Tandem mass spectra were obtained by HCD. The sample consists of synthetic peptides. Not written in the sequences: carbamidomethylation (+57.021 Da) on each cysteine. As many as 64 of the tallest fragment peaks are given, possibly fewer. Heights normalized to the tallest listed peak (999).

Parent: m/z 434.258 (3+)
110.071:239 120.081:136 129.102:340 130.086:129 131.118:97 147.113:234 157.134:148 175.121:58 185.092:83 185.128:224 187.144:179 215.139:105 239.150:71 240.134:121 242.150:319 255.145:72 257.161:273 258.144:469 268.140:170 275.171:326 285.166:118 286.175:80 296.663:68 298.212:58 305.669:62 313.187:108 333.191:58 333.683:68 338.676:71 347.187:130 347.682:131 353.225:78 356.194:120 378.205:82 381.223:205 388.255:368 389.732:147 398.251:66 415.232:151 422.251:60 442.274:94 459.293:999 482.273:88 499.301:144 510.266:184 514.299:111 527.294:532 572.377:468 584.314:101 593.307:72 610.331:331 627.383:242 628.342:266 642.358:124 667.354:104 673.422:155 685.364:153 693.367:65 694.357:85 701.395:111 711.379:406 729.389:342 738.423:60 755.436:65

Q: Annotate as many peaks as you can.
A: {"y1+ +K": 147.113, "y2+ +Q": 275.171, "y3+ +L": 388.255, "y4+ +A": 459.293, "y5+ +L": 572.377, "y6+ +T": 673.422, "b2+ +QR": 285.166, "b3+ +L": 398.251, "b4+ +E": 527.294, "b5+ +T": 628.342, "b6+ +T": 729.389, "y1-H2O+": 129.102, "y1-NH3+": 130.086, "y2-H2O+": 257.161, "y2-NH3+": 258.144, "b2-NH3+": 268.140, "b3-NH3+": 381.223, "b4-NH3+": 510.266, "b4-H2O++": 255.145, "b5-H2O+": 610.331, "b5-H2O++": 305.669, "b6-H2O+": 711.379, "b6-H2O++": 356.194, "a4+": 499.301, "a6+": 701.395, "LA-CO internal": 157.134, "LA internal": 185.128, "TL-CO internal": 187.144, "TL internal": 215.139, "LQ internal": 242.150, "TLA internal": 286.175, "LAL internal": 298.212, "ALQ internal": 313.187}

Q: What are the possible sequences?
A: QRLETTLALQK, 99%

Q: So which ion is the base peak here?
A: Identity of m/z 459.293: y4+ - the last 4 residues (ALQK), charge 1+.

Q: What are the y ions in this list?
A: y1, y2, y3, y4, y5 and y6.

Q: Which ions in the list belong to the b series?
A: b2, b3, b4, b5 and b6.